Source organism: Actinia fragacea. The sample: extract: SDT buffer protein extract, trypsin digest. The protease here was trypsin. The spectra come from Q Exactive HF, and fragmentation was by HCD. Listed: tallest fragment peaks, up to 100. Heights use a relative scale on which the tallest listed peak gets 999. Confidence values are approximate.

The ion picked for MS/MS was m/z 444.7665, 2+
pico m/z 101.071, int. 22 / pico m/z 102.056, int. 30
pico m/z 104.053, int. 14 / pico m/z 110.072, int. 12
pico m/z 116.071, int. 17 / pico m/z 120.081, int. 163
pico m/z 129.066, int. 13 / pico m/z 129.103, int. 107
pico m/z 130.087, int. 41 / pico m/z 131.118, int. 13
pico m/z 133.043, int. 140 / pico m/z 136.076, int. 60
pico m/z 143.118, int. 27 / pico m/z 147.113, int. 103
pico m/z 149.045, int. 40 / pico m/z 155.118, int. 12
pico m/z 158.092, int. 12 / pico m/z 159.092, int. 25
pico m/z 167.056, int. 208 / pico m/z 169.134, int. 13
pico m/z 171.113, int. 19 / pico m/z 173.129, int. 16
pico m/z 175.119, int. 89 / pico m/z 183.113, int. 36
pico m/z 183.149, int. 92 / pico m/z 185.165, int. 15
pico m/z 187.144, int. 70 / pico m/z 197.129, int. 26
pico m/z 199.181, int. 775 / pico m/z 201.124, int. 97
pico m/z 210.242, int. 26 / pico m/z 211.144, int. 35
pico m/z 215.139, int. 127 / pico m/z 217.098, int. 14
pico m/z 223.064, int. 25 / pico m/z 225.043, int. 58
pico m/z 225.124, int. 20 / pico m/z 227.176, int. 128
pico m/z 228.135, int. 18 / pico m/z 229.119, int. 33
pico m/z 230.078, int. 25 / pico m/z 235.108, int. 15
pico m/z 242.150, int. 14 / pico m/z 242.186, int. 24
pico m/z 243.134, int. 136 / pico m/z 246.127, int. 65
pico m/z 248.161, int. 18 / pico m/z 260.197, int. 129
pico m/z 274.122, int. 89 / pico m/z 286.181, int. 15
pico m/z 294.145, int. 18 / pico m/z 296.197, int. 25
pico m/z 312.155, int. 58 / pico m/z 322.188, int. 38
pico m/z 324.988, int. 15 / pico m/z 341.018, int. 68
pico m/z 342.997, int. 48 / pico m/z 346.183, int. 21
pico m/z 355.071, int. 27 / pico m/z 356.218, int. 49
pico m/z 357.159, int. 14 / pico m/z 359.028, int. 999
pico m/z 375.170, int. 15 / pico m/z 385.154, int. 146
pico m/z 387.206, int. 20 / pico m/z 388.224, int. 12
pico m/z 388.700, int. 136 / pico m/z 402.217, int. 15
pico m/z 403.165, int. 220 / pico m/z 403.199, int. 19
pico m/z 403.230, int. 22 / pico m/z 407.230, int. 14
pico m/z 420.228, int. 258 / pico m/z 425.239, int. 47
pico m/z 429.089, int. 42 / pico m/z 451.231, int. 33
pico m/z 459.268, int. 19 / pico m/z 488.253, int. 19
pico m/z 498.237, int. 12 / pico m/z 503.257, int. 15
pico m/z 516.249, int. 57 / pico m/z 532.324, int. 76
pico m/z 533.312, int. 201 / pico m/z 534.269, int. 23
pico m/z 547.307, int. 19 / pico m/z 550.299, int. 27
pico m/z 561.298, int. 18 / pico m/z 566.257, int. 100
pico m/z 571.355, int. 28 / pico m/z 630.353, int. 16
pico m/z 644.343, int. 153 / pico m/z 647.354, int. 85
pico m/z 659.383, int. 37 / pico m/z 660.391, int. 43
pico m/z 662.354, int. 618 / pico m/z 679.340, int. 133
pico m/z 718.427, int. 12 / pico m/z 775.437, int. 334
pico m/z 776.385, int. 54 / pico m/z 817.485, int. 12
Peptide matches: {"IIELC(cam)LK": 0.95}
Elemental formula: C40H73N9O11S
Precursor mass error: +3.8 ppm
Matched intensity: 46%
Bond coverage: 6 of 6
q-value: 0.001
Measured neutral mass: 887.518 Da
Matched peaks: Imm-E at 102.056; y1-H2O at 129.103; y1-NH3 at 130.087; Imm-C(cam) at 133.043; y1 at 147.113; a2 at 199.181; b2 at 227.176; y2-H2O at 242.186; y2 at 260.197; b3 at 356.218; internal-ELC(cam)-H2O at 385.154; internal-LC(cam)L at 387.206; y6++ at 388.224; y3-H2O at 402.217; internal-ELC(cam) at 403.165; y3-NH3 at 403.199; y3 at 420.228; internal-IELC(cam) at 516.249; y4 at 533.312; y5-H2O at 644.343; y5 at 662.354; y6 at 775.437